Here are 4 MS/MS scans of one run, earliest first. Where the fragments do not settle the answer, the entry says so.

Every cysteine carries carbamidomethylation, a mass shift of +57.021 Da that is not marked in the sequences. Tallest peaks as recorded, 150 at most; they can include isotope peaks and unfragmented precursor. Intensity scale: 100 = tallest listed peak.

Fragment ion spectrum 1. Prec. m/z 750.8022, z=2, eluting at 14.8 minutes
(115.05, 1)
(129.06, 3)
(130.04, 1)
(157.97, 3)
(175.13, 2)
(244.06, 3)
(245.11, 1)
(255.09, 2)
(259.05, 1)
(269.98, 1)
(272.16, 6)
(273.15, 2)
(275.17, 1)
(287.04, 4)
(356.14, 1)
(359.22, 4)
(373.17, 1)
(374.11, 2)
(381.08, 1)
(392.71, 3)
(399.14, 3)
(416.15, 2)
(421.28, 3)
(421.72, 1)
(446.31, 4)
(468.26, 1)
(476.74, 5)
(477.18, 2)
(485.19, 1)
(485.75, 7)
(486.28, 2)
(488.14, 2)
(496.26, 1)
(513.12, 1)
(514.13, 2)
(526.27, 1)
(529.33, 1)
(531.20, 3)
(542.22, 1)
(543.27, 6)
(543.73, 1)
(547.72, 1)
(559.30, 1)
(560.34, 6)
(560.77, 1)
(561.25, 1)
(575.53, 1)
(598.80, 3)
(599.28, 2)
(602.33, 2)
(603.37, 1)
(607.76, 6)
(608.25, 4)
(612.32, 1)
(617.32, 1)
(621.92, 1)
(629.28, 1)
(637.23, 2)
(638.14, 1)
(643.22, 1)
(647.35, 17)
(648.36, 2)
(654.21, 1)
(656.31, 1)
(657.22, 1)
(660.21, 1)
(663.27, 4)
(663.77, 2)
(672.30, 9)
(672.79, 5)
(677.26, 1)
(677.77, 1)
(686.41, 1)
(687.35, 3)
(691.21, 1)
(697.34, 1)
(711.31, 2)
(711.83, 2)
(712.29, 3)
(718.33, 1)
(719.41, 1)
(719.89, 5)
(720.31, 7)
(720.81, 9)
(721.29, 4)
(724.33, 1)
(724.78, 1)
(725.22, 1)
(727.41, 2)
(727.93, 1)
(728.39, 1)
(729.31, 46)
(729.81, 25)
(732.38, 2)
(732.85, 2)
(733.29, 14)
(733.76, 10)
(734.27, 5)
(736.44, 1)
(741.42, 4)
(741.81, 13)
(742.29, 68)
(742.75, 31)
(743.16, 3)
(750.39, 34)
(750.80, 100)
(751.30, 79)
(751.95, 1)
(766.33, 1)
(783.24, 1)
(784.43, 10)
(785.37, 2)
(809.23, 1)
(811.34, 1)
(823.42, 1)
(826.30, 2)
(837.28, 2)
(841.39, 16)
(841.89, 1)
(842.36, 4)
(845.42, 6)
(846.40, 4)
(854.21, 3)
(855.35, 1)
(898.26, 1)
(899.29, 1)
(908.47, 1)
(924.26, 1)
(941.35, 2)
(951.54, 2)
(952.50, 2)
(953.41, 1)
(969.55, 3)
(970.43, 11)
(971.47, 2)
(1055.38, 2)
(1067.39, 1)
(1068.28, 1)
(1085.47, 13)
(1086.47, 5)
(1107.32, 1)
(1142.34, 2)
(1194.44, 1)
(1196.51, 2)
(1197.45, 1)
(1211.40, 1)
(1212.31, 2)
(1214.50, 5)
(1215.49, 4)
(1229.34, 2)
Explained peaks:
- 175.13: y(1) +R
- 272.16: y(2) +P
- 359.22: y(3) +S
- 446.31: y(4) +S
- 560.34: y(5) +N
- 647.35: y(6) +S
- 784.43: y(7) +H
- 392.71: y(7)^2+
- 841.39: y(8) +G
- 970.43: y(9) +E
- 485.75: y(9)^2+
- 1085.47: y(10) +D
- 1214.50: y(11) +E
- 607.76: y(11)^2+
- 672.30: y(12)^2+ +E
- 287.04: b(2) +(+43.01)-NE
- 416.15: b(3) +E
- 531.20: b(4) +D
- 854.21: b(7) +EGH
- 941.35: b(8) +S
- 1055.38: b(9) +N
- 1142.34: b(10) +S
- 1229.34: b(11) +S
- 1196.51: y(11)-H2O
- 399.14: b(3)-NH3
- 514.13: b(4)-NH3
- 837.28: b(7)-NH3
- 924.26: b(8)-NH3
- 259.05: a(2)
- 826.30: a(7)
- 742.29: precursor-H2O^2+
- 742.75: precursor-NH3^2+
- 648.36: y(6) 13C
- 785.37: y(7) 13C
- 855.35: b(7) 13C
- 971.47: y(9) 13C
- 1086.47: y(10) 13C
- 1215.49: y(11) 13C
Proposed sequence: (+43.01)-NEEDEGHSNSSPR (moderate)

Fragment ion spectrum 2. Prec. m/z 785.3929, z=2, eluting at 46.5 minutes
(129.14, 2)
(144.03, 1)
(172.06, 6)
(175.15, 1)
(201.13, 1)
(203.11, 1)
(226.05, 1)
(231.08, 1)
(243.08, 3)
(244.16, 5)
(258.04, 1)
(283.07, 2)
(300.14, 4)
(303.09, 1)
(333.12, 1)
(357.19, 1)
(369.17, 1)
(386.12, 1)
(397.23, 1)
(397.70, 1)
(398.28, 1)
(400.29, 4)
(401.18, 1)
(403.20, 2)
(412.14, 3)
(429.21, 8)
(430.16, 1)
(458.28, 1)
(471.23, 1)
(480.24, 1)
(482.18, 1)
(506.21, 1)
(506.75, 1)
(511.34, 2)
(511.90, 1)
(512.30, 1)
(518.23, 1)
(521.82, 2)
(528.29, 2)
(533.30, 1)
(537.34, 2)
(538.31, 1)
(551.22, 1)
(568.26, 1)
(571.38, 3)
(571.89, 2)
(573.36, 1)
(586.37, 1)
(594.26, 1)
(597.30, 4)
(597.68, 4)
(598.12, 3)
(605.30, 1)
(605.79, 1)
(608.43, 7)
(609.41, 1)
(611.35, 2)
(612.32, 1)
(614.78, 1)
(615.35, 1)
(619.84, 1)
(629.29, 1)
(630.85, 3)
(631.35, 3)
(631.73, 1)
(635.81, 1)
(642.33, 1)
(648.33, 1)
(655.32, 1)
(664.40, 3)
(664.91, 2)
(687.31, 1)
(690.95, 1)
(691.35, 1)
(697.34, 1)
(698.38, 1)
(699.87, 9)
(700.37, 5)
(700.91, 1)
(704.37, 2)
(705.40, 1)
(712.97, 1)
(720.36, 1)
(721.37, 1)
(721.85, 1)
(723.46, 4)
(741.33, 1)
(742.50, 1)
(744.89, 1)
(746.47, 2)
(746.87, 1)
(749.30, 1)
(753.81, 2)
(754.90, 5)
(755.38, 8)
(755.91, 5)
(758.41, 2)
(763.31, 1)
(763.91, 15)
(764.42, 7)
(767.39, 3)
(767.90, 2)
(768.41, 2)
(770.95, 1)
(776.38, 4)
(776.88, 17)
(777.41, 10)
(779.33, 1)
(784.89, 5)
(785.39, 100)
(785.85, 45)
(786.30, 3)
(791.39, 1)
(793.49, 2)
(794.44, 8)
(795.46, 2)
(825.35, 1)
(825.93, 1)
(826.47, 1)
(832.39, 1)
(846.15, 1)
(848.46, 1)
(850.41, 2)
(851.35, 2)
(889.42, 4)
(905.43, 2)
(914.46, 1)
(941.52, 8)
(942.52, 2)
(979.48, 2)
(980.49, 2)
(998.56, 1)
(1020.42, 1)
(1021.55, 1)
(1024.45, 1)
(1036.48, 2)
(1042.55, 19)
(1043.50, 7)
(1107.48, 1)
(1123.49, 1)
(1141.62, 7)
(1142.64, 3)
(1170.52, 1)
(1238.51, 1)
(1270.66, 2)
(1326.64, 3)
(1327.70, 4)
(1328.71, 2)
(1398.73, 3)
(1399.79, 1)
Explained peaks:
- 244.16: y(2) +PK
- 400.29: y(3) +R
- 537.34: y(4) +H
- 608.43: y(5) +A
- 723.46: y(6) +D
- 794.44: y(7) +A
- 941.52: y(8) +F
- 1042.55: y(9) +T
- 521.82: y(9)^2+
- 1141.62: y(10) +V
- 571.38: y(10)^2+
- 1270.66: y(11) +E
- 1327.70: y(12) +G
- 664.40: y(12)^2+
- 1398.73: y(13) +A
- 699.87: y(13)^2+
- 172.06: b(1) +(+43.01)-Q
- 243.08: b(2) +A
- 300.14: b(3) +G
- 429.21: b(4) +E
- 528.29: b(5) +V
- 629.29: b(6) +T
- 1170.52: b(11)
- 1326.64: b(12) +R
- 129.14: y(1)-H2O
- 1024.45: y(9)-H2O
- 226.05: b(2)-NH3
- 283.07: b(3)-NH3
- 412.14: b(4)-NH3
- 511.34: b(5)-NH3
- 611.35: b(6)-H2O
- 758.41: b(7)-H2O
- 144.03: a(1)
- 776.88: precursor-H2O^2+
- 401.18: y(3) 13C
- 430.16: b(4) 13C
- 538.31: y(4) 13C
- 609.41: y(5) 13C
- 795.46: y(7) 13C
- 942.52: y(8) 13C
- 1043.50: y(9) 13C
- 1142.64: y(10) 13C
- 1328.71: y(12) 13C
- 1399.79: y(13) 13C
Proposed sequence: (+43.01)-QAGEVTFADAHRPK (high)
PTMs: carbamylation on the N-terminus; Precursor error: +1.1 ppm

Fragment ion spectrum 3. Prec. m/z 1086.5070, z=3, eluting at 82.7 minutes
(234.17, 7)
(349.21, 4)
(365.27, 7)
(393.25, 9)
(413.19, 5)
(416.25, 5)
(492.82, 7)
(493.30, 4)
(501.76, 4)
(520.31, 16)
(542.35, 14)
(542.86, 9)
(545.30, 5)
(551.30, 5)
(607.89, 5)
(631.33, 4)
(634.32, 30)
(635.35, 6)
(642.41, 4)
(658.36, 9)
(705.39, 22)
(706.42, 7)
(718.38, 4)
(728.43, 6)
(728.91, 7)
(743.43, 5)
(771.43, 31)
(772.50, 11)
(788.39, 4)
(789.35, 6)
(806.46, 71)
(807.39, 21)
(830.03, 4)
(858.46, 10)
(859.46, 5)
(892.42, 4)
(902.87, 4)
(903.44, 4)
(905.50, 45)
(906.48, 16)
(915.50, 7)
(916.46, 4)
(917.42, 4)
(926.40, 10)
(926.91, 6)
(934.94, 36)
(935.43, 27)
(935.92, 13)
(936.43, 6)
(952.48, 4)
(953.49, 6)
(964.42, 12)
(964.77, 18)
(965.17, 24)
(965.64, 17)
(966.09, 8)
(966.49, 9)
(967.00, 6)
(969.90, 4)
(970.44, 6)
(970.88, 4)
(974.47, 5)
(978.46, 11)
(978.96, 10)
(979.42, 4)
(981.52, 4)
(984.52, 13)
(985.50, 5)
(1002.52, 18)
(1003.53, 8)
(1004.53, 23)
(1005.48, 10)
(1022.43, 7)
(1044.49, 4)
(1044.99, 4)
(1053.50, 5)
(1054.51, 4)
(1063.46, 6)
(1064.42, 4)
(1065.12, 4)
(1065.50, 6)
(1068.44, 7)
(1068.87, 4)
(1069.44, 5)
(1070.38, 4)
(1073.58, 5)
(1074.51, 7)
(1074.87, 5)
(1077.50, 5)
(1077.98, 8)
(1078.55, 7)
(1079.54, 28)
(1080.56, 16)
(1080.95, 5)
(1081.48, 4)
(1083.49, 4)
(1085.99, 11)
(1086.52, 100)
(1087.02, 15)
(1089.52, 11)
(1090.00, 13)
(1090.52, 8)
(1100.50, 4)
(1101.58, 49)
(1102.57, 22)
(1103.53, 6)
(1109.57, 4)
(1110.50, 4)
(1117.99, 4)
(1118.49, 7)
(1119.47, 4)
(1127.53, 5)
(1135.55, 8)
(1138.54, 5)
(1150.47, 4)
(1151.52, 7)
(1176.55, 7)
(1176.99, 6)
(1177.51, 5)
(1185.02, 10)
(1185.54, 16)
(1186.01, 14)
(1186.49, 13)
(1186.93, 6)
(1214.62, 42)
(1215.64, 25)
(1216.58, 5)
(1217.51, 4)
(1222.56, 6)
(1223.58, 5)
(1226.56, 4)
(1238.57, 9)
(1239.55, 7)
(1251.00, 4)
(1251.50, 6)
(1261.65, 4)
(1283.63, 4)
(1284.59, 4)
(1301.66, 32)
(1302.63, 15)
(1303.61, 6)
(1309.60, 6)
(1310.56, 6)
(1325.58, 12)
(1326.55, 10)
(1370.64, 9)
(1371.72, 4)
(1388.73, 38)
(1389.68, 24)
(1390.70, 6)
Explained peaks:
- 234.17: y(2) +SK
- 349.21: y(3) +D
- 520.31: y(5) +GN
- 634.32: y(6) +N
- 705.39: y(7) +A
- 806.46: y(8) +T
- 905.50: y(9) +V
- 1004.53: y(10) +V
- 1151.52: y(11) +M(+15.99)
- 1238.57: y(12) +S
- 1325.58: y(13) +S
- 728.91: y(14)^2+ +M
- 934.94: y(18)^2+
- 978.46: y(19)^2+ +S
- 1022.43: y(20)^2+ +S
- 1078.55: y(21)^2+ +L
- 416.25: b(4)
- 545.30: b(5) +E
- 658.36: b(6) +L
- 771.43: b(7) +L
- 858.46: b(8) +S
- 915.50: b(9) +G
- 1002.52: b(10) +S
- 501.76: b(10)^2+
- 1101.58: b(11) +V
- 551.30: b(11)^2+
- 1214.62: b(12) +L
- 607.89: b(12)^2+
- 1301.66: b(13) +S
- 1388.73: b(14) +S
- 1053.50: b(21)^2+
- 1176.55: b(23)^2+ +M(+15.99)V
- 788.39: y(8)-H2O
- 789.35: y(8)-NH3
- 984.52: b(10)-H2O
- 635.35: y(6) 13C
- 706.42: y(7) 13C
- 772.50: b(7) 13C
- 807.39: y(8) 13C
- 859.46: b(8) 13C
- 906.48: y(9) 13C
- 916.46: b(9) 13C
- 1003.53: b(10) 13C
- 1005.48: y(10) 13C
- 1102.57: b(11) 13C
- 1215.64: b(12) 13C
- 1239.55: y(12) 13C
- 1302.63: b(13) 13C
- 1326.55: y(13) 13C
- 1389.68: b(14) 13C
Proposed sequence: RGSDELLSGSVLSSPNSNMSSM(+15.99)VVTANGNDSK isolated at M+1 (high); or RGSDELLSGSVLSSPNSNM(+15.99)SSMVVTANGNDSK isolated at M+1 (very low)
Positional isomers that this scan does not fully resolve.
PTMs: oxidation on M22

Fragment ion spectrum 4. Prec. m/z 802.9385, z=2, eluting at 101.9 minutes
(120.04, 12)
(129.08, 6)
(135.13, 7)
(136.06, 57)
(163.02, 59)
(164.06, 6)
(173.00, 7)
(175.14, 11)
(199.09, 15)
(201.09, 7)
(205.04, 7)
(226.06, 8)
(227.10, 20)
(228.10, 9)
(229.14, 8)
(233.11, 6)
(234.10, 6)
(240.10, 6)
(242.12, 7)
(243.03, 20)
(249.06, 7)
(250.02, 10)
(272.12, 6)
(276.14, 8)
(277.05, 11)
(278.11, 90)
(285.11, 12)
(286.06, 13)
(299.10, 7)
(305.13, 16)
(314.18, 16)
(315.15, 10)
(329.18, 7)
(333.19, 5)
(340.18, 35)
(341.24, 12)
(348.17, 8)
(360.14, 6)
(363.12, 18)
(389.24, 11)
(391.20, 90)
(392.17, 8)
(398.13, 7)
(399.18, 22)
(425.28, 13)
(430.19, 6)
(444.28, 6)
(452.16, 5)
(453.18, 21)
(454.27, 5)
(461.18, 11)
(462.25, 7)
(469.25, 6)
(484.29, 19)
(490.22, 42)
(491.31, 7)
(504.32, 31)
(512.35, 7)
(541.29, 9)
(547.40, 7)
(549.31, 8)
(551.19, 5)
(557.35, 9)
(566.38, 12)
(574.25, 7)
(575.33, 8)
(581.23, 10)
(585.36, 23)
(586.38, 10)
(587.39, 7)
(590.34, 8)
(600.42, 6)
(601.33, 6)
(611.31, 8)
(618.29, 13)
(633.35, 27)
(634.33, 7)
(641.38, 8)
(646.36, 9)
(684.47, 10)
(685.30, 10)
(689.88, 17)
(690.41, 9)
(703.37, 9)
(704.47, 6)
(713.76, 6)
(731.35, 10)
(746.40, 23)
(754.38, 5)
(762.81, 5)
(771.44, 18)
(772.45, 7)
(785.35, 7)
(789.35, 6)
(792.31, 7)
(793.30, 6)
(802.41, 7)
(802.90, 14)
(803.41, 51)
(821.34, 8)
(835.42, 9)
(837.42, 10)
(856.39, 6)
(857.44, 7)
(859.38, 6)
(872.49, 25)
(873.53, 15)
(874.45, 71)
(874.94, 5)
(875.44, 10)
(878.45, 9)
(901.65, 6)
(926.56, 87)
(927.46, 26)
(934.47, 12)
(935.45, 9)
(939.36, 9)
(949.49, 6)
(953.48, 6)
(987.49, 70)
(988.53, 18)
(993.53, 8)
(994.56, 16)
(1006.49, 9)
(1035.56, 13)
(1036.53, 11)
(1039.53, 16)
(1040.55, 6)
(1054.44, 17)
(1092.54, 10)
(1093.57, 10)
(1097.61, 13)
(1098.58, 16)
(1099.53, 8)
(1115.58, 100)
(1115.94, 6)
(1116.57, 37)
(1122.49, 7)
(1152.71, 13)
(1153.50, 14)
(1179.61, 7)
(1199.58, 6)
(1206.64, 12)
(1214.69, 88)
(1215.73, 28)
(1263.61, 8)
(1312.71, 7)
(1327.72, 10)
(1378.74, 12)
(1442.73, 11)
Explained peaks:
- 175.14: y(1) +R
- 276.14: y(2) +T
- 389.24: y(3) +L
- 504.32: y(4) +D
- 633.35: y(5) +E
- 746.40: y(6) +I
- 874.45: y(7) +Q
- 987.49: y(8) +L
- 1115.58: y(9) +Q
- 1214.69: y(10) +V
- 1327.72: y(11) +I
- 278.11: b(2) +(+43.01)-AY
- 391.20: b(3) +I
- 490.22: b(4) +V
- 618.29: b(5) +Q
- 731.35: b(6) +L
- 859.38: b(7) +Q
- 856.39: y(7)-H2O
- 857.44: y(7)-NH3
- 1097.61: y(9)-H2O
- 1098.58: y(9)-NH3
- 600.42: b(5)-H2O
- 601.33: b(5)-NH3
- 1199.58: b(10)-NH3
- 1312.71: b(11)-NH3
- 250.02: a(2)
- 363.12: a(3)
- 590.34: a(5)
- 703.37: a(6)
- 136.06: immonium Y
- 392.17: b(3) 13C
- 491.31: b(4) 13C
- 634.33: y(5) 13C
- 988.53: y(8) 13C
- 1099.53: y(9)-NH3 13C
- 1215.73: y(10) 13C
Proposed sequence: (+43.01)-AYIVQLQIEDLTR (high)
PTMs: carbamylation on the N-terminus; Precursor error: +3.4 ppm

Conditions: Sample from Homo sapiens. Proteins were proteolysed with trypsin. Note that the data were acquired on Orbitrap Fusion Lumos with HCD fragmentation. Low-resolution MS/MS; allow 0.5 m/z on fragment masses.